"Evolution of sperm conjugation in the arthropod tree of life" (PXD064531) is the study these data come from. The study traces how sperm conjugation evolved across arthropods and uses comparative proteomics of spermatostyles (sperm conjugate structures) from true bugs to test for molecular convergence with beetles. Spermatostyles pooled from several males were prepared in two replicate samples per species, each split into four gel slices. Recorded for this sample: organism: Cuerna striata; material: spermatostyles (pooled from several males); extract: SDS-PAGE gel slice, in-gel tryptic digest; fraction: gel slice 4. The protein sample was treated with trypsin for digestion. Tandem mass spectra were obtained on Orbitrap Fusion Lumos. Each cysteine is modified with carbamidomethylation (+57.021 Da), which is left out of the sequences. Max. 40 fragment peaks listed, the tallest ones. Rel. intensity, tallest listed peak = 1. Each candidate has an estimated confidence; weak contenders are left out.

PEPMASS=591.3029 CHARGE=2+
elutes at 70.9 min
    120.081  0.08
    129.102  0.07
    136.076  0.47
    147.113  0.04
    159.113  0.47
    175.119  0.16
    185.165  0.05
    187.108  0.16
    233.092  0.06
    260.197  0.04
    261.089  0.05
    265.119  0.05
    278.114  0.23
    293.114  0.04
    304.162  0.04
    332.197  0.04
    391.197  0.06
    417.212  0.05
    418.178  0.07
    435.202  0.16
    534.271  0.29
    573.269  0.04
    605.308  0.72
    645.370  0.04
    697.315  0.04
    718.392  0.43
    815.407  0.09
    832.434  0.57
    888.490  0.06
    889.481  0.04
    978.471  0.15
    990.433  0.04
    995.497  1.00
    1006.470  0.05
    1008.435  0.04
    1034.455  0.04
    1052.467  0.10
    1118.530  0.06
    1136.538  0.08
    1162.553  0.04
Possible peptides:
* SVYNLAVMER (firm)
Calculated monoisotopic mass: 1180.5910 Da
Explained intensity: 81%
Bond coverage: 8 of 9
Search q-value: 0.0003
Protein match: Amine oxidase domain-containing protein (g.28406, A0A1B6GBZ3)
Position in protein: 145-154
Precursor neutral mass: 1180.591 Da
Cleavage: one end was not made by the enzyme
Peak labels:
ion	m/z
immonium Y	136.076
a(2)	159.113
y(1)	175.119
b(2)	187.108
int ME	261.089
int YN	278.114
y(2)	304.162
int YNL	391.197
y(3)-NH3	418.178
y(3)	435.202
y(4)	534.271
y(5)	605.308
y(6)	718.392
y(7)-NH3	815.407
y(7)	832.434
y(8)-NH3	978.471
y(8)	995.497